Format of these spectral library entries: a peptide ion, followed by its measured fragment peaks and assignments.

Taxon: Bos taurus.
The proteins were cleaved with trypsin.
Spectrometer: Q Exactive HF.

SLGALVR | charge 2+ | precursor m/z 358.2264
57.257,28
60.045,32 a1
70.066,15
72.081,56 imm. V
84.081,16
86.097,241 imm. L/I
87.056,37
128.107,17
144.102,23
147.113,11
171.112,11 LG internal
171.149,14
173.128,999 a2
175.119,93 y1
185.165,48 LV-28 internal
187.087,10
201.123,151 b2
212.961,14
213.159,28 LV internal
242.149,46 LGA internal
257.161,29 y2-17
258.143,25 b3
258.170,11 y5^2
274.188,28 y2
314.709,11 y6^2
319.702,12
341.219,12 GALV internal
349.221,12 parent-18^2
370.244,10 y3-17
373.258,14
387.271,47 y3
458.309,34 y4
472.323,17
498.306,17 y5-17
515.330,728 y5
Assignment confidence: 0.99

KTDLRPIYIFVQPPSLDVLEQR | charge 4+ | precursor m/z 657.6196
187.109,59
199.179,57
212.961,293
236.103,62
244.165,281
254.149,74
279.135,157
282.145,96 PPS internal
303.177,194 y2
303.547,62
432.219,167 y3
510.256,159 PPSLD internal
528.787,105 y9^2
536.837,70
545.309,180 y4
550.829,315 b9^2
577.313,999 y10^2
610.360,182
624.359,539 b10^2
644.374,181 y5
673.895,205 b11^2
674.396,230 b11^2 M+1
729.416,68 b12-17^2
737.923,138 b12^2
738.423,180 b12^2 M+1
759.403,284 y6
959.518,205 y8
960.508,121
1056.571,400 y9
1100.642,178 b9
1153.624,310 y10
1247.698,73 b10
1248.712,93 b10 M+1
1474.856,63 b12
Assignment confidence: 0.99

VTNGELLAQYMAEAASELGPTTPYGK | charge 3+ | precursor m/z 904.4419
197.129,181
201.087,163
201.123,189 b2
204.134,229 y2
211.143,137
212.103,124
212.971,176
215.103,120
217.134,125
228.134,203
243.133,133
329.194,271
330.128,139
370.210,128
399.151,229
417.160,186
464.250,999 y4
585.228,229
611.303,152
614.314,207 b6
642.842,145
646.323,199 y13^2
664.320,192
674.274,171
694.290,160
727.391,244 b7
745.372,137
749.399,317
763.397,704 y7
779.373,178
783.411,530
798.437,176 b8
798.927,280
820.425,989 y8
878.438,408
895.463,166
911.539,128
913.492,123
926.480,162 b9
927.467,242
931.478,134
933.507,407 y9
934.495,131
963.478,191
977.492,229
991.503,134
1040.559,229
1061.515,123
1062.531,172 y10
1089.553,243 b10
1093.529,155
1109.504,134
1111.602,247
1116.593,125
1125.501,147
1128.586,151
1149.570,329 y11
1182.648,159
1220.607,236 b11
1253.673,304
1291.662,152 y13
1382.701,133
1383.718,133
1565.810,135
Assignment confidence: 0.99

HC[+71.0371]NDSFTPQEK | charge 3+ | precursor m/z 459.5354
101.071,81 imm. Q
102.055,41 imm. E
110.071,269 imm. H
119.081,54
120.081,743 imm. F
129.102,184 y1-18
130.086,79 y1-17
136.076,64
147.113,154 y1
157.134,44
166.061,74
171.113,39
175.119,211
187.072,39
220.108,56
226.118,102 PQ internal
230.113,94
237.134,132
251.137,111 y4^2
258.144,87 y2-18
271.095,43 b4^2
276.158,70 y2
292.100,71
303.564,46
312.115,159 b2
314.611,62 b5^2
325.185,41
328.129,54
355.159,76 PQE internal
366.192,53 y6-18^2
373.196,144
373.697,216
386.201,66 y3-18
387.189,51 y3-17
391.710,37
404.118,39
406.209,59
408.146,65 b3-18
409.234,174
420.212,54
424.222,143
439.241,37
441.247,999
441.713,47
442.231,804
443.158,40
501.267,533 y4
541.183,163 b4
547.280,57
551.334,43
576.274,77
591.312,64
602.313,173 y5
610.203,175 b5-18
628.213,169 b5
648.331,41
649.335,45
679.394,115
680.396,206
688.387,92
745.391,42
749.383,53 y6
757.271,61 b6-18
775.280,68 b6
Assignment confidence: 0.99

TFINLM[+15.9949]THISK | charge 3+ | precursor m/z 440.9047
99.370,65
101.071,99
102.055,158
106.473,56
110.071,245 imm. H
120.081,669 imm. F
123.011,56
129.065,88
129.103,288 y1-18
130.086,127 y1-17
131.995,60
136.076,234
142.123,251
143.118,61
147.113,271 y1
152.107,90
166.086,65
169.134,171
173.127,81
175.119,211
177.103,80
187.144,519
199.181,208
200.139,67
212.965,199
215.139,323
221.129,999 a2
225.098,68
227.173,63
228.134,157
233.165,104
234.146,355 y2
244.165,106
249.124,175 b2
288.205,120
303.568,90
312.156,93
326.180,59
347.229,110 y3
404.250,101
480.255,93 y8^2
492.264,105
551.316,247
584.296,67
585.337,130 y5
653.312,126
654.337,77
666.344,802
732.369,95 y6
767.392,682
777.371,114
959.500,75 y8
Assignment confidence: 0.99